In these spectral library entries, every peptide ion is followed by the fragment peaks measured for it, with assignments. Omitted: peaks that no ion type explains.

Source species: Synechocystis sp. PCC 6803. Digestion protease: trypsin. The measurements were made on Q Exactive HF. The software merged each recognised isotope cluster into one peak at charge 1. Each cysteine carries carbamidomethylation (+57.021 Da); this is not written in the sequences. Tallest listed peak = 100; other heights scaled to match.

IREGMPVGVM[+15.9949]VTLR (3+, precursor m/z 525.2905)
104.053 [10%] [imm. M] 175.119 [23%] [y1+] 288.202 [4%] [y2+] 294.152 [3%] [b5++] 342.678 [5%] [b6++] 389.250 [20%] [y3+]
456.256 [4%] [b4+] 474.212 [3%] [int. REGM] 488.318 [39%] [y4+] 559.301 [15%] [a5+] 571.355 [36%] [y5-CH4SO+] 587.296 [100%] [b5+]
635.353 [50%] [y5+] 670.422 [4%] [y6-CH4SO+] 727.445 [56%] [y7-CH4SO+] 734.423 [5%] [y6+] 755.422 [19%] [a7+] 783.417 [16%] [b7+]
791.443 [48%] [y7+] 812.444 [5%] [a8+] 840.439 [54%] [b8+] 890.512 [4%] [y8+] 939.505 [15%] [b9+]
Assignment confidence: confident